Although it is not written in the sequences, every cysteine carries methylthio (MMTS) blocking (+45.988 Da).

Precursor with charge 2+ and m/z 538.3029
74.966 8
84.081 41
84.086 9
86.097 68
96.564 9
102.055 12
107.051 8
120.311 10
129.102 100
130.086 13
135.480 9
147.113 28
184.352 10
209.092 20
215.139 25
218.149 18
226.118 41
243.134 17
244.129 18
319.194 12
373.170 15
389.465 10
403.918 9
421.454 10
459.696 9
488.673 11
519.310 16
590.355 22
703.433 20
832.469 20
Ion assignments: 84.081 = imm. K-NH3; 86.097 = imm. L/I; 102.055 = imm. E; 129.102 = y1-H2O; 130.086 = y1-NH3; 147.113 = y1; 215.139 = internal-LT; 218.149 = y2; 226.118 = b2-H2O; 243.134 = internal-EI; 244.129 = b2; 319.194 = y3; 373.170 = b3; 519.310 = y5; 590.355 = y6; 703.433 = y7; 832.469 = y8
Putative peptide: DKEIASLTAK - 99%
Calculated mass: 1074.5921 Da
Precursor error: -0.8 ppm
Cleavages seen: 7 of 9
Precursor neutral mass: 1074.591 Da

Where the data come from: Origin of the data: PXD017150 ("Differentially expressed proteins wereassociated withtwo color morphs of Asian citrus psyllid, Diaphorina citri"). Derived from Diaphorina citri. The digest was prepared with trypsin. Instrument: Q Exactive.